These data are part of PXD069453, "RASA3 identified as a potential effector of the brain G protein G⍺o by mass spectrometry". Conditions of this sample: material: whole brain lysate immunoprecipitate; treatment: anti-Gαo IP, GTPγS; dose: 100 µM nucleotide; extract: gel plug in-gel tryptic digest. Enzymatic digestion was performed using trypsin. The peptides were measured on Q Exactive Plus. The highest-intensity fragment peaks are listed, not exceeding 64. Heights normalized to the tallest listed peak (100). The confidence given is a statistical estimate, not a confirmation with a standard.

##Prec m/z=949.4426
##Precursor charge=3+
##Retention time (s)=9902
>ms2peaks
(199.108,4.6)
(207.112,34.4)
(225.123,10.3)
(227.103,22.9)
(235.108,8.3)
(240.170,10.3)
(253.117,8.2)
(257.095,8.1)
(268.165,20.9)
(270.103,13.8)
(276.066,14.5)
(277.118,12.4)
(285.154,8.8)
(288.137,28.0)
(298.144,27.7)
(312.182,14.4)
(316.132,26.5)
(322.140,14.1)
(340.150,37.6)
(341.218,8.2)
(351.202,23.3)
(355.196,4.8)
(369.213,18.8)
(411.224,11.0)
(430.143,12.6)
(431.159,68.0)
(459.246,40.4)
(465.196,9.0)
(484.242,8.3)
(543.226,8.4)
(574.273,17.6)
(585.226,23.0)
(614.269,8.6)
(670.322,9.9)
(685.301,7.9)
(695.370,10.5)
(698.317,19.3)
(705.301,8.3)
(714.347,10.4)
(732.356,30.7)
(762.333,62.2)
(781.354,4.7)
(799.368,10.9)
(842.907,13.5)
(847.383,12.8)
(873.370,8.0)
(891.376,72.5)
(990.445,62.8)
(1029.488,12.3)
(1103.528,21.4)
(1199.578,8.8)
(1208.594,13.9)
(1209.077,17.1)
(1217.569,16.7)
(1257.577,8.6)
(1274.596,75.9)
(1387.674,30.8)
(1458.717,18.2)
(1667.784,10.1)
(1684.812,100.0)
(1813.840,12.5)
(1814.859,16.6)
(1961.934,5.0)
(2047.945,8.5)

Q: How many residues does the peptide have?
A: The peptide is 25 residues long.

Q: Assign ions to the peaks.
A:
y3: 459.246
y4: 574.273
y6: 762.333
y7: 891.376
y8: 990.445
y9: 1103.528
y10: 1217.569
y11: 1274.596
y12: 1387.674
y13: 1458.717
y15: 1684.812
y15²⁺: 842.907
y16: 1813.840
y18: 2047.945
b2: 316.132
b3: 431.159
b6: 698.317
b7: 799.368
y7-H2O: 873.370
y11-NH3: 1257.577
y15-NH3: 1667.784
b7-H2O: 781.354
a2: 288.137
a6: 670.322
EP-CO internal: 199.108
SF-CO internal: 207.112
EP internal: 227.103
SF internal: 235.108
PGL internal: 268.165
C[Carbamidomethyl]D internal: 276.066
FE internal: 277.118
LGN internal: 285.154
PGLT internal: 369.213
PEAL internal: 411.224
TSFE internal: 465.196
y16 isotope: 1814.859

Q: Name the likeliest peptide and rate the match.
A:
1. [Acetyl]-IC[Carbamidomethyl]DPGLTSFEPEALGNLVEGMDFHR: good, 90%

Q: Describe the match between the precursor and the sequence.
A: Using the theoretical m/z of 949.4423, one obtains an error of +0.3 ppm.